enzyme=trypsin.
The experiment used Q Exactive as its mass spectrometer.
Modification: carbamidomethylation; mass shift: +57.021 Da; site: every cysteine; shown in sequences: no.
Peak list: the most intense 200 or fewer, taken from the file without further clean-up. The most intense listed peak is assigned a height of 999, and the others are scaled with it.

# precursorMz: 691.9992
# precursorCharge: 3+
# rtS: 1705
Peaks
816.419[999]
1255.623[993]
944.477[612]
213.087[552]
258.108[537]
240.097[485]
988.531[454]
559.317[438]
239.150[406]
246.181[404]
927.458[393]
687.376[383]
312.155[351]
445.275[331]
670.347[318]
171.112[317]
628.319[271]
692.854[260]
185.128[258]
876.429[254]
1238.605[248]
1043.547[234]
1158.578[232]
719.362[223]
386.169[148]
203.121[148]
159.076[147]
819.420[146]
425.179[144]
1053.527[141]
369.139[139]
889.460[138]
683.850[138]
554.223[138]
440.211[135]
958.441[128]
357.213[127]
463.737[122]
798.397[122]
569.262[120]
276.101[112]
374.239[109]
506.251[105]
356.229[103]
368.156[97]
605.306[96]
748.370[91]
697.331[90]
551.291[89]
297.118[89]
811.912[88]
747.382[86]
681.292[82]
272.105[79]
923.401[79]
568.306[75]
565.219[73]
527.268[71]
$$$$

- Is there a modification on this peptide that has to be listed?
  Yes. What should be reported: oxidation on M3.

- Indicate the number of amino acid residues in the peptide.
  The peptide is 18 residues long.

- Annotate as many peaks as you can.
  b_2 159.076, int PD 213.087, int QE-H2O 240.097, y_2 246.181, int QE 258.108, int M(+15.99)Q 276.101, int PDV 312.155, y_3-H2O 356.229, y_3-NH3 357.213, int QEQ-H2O 368.156, y_3 374.239, int QEQ 386.169, int PDVQ 440.211, y_4 445.275, y_8-H2O++ 463.737, y_5 559.317, y_11++ 628.319, y_6-NH3 670.347, y_12-NH3++ 683.850, y_6 687.376, y_13-H2O++ 747.382, y_14-H2O++ 811.912, y_7 816.419, y_15-NH3++ 876.429, y_8-NH3 927.458, y_8 944.477, y_9 1043.547, y_10 1158.578, y_11-NH3 1238.605, y_11 1255.623

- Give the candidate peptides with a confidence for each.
  ASM(+15.99)QEQKPDVQEQNAQVK (99%)

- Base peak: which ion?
  The peak at m/z 816.419 is assigned to y_7, which represents the last 7 residues (EQNAQVK), charge 1+.